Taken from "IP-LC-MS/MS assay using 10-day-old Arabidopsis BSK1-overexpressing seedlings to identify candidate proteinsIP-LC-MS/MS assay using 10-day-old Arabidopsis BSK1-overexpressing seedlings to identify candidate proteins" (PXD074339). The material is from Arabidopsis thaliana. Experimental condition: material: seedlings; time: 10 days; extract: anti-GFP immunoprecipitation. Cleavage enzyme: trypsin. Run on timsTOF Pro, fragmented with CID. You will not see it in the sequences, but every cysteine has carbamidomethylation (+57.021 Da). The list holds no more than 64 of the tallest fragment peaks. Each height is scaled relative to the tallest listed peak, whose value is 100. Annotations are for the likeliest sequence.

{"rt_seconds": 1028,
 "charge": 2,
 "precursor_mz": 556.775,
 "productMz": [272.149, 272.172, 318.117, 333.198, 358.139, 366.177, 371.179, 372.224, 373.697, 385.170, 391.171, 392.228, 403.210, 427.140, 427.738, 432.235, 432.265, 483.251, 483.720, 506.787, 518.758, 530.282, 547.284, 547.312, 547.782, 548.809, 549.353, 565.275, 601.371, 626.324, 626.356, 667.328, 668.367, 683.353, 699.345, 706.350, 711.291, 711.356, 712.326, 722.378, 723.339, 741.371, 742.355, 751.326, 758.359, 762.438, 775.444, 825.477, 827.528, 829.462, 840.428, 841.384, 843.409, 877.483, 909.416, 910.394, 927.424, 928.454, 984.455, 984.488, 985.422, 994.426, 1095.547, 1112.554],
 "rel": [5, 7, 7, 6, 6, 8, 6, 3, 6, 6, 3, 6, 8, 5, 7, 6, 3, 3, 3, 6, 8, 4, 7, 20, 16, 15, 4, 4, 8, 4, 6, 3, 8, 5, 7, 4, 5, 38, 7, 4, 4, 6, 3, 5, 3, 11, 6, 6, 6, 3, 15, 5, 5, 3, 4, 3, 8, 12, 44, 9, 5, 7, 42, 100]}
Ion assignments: 272.172 -> y2; 711.356 -> y5; 927.424 -> y7; 984.455 -> y8; 565.275 -> b5; 712.326 -> b6; 841.384 -> b7; 530.282 -> y4-H2O; 909.416 -> y7-H2O; 910.394 -> y7-NH3; 483.720 -> y8-H2O++; 385.170 -> b4-NH3; 547.782 -> precursor-H2O++; 1112.554 -> precursor
ID: KGSEYFEPR
Confidence: 0.98
Not ruled out: nothing close
Mods: none | Chemical formula: C50H73N13O16 | Intensity explained: 41% | Backbone bonds with an ion: 6 of 8 | Observed mass: 1111.535 Da | Order not shown by the fragments: S3-E4, P8-R9